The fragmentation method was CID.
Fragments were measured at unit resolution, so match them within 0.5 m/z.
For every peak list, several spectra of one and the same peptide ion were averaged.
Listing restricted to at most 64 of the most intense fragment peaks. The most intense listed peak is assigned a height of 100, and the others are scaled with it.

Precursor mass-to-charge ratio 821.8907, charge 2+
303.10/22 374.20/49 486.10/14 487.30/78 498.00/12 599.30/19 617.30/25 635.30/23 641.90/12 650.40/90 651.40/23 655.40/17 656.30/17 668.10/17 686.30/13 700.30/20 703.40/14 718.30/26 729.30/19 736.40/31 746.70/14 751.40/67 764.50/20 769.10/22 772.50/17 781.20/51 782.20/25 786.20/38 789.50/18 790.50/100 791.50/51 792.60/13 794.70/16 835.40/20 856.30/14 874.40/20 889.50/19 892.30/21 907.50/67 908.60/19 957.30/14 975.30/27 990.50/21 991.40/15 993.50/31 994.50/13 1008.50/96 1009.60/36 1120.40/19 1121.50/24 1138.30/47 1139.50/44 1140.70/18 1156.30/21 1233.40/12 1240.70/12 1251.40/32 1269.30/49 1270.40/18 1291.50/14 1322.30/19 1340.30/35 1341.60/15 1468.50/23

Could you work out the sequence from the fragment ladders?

The precursor appears at m/z 821.8907 with charge 2+; its neutral mass is 1641.767 Da.

y series (read from the C-terminus; start 19.018, water plus a proton):
y2 303.10: +284.08 = perhaps F + H, or H + M(+15.99), or K/Q + R (order unknown)
y3 374.20: +71.10 = A
y4 487.30: +113.10 = L/I
y5 650.40: +163.10 = Y
y6 751.40: +101.00 = T
y 907.50: +156.10 = perhaps R, or G + V (order unknown)
y 1008.50: +101.00 = T
y 1240.70: +232.20 = perhaps C + E, or M + T (order unknown)
From the last y ion to the intact peptide (MH+): 402.07 = a gap (residues unknown)

b series, reading in from the N-terminus, initial value a proton (1.007):
b 635.30: +634.29 = a gap (residues unknown)
b 736.40: +101.10 = T
b 835.40: +99.00 = V
b 892.30: +56.90 = G
b 993.50: +101.20 = T
b 1156.30: +162.80 = Y
b 1468.50: +312.20 = tentatively R + R
What is left from the last b ion to MH+ less water: 156.26 = R

Joining the ladders at b 1468.50 and y 303.10: 127.82 = K/Q

These steps get as far as (402.07 Da)(232.20 Da)TVGTYLA(K/Q)R, leaving the gaps open. Leu and Ile weigh the same, so both are written L.

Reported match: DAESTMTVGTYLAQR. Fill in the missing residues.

DAES accounts for the 402.07 gap (calc. 402.139).
TM accounts for the 232.20 gap (calc. 232.088).
Total: 1641.767 Da calculated, 1641.767 Da from the precursor.

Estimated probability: 99%
Fragment matches: 303.10 is y2, 374.20 is y3, 487.30 is y4, 650.40 is y5, 751.40 is y6, 907.50 is y8, 1008.50 is y9, 1240.70 is y11, 764.50 is y14++, 635.30 is b6, 736.40 is b7, 835.40 is b8, 892.30 is b9, 993.50 is b10, 1156.30 is b11, 1468.50 is b14, 889.50 is y8-H2O, 990.50 is y9-H2O, 1121.50 is y10-H2O, 486.10 is b5-H2O, 617.30 is b6-H2O, 718.30 is b7-H2O, 874.40 is b9-H2O, 975.30 is b10-H2O, 651.40 is y5 isotope, 908.60 is y8 isotope, 991.40 is y9-H2O isotope, 994.50 is b10 isotope, 1009.60 is y9 isotope